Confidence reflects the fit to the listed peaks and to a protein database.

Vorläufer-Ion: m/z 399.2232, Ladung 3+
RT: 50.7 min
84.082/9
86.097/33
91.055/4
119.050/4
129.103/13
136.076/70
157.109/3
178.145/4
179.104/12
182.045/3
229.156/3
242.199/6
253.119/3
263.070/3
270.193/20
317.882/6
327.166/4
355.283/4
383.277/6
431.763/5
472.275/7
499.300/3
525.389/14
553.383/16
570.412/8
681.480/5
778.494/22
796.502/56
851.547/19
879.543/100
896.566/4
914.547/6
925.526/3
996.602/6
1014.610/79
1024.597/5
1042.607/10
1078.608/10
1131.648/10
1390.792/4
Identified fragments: 879.543 b8-CH4SO, 136.076 Imm-Y, 796.502 b7, 86.097 Imm-L/I, 778.494 b7-H2O, 270.193 b2, 553.383 b5, 525.389 a5, 1042.607 b9-CH4SO, 84.082 Imm-K-NH3, 472.275 b8^2, 383.277 b3, 242.199 a2, 681.480 b6, 355.283 a3, 253.119 y2, 263.070 int DM[+15.9949], 925.526 b8-H2O
Best match: RLIGIKDM[+15.9949]YA
Match probability: 0.99
Theoretical neutral mass: 1194.6431 Da; Share of listed intensity explained: 64%; From protein: Small ribosomal subunit protein uS5m (MRPS5, P82675); Measured neutral mass: 1194.648 Da; Order taken from the database: R1-L2, G4-I5, Y9-A10

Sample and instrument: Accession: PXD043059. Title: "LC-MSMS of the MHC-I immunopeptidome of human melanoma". Sample from Homo sapiens. Recorded for this sample: extract: MHC class I immunoprecipitated peptides. The spectra come from peptides that were not subjected to protease digestion. Spectra were acquired on orbitrap.